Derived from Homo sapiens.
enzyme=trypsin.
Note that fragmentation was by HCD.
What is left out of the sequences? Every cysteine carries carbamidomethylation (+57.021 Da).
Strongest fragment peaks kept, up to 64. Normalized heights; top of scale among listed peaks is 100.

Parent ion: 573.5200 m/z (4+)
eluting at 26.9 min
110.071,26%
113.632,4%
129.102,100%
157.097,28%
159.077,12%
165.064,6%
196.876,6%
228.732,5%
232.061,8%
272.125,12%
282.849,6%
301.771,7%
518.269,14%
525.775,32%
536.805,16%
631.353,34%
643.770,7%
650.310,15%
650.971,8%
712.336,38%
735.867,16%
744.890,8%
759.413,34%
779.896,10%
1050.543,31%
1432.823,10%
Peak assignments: 518.269 = y5, 631.353 = y6, 759.413 = y7, 1050.543 = y10, 525.775 = y10^2+, 779.896 = y15^2+, 650.310 = y19^3+, 712.336 = y21^3+, 157.097 = b2, 272.125 = b3, 735.867 = y14-NH3^2+, 129.102 = a2, 159.077 = int AS, 110.071 = immonium H
Best match: GVDASDSTAHTAQPGHQLGNTAR, good, 90%
Mods: none; Molecular formula: C92H147N33O36; Precursor mass error: -7.7 ppm; Intensity explained: 82%; Taxon: Homo sapiens; Order taken from the database: G1-V2, S5-T8, A9-Q13, P14-H16, G19-R23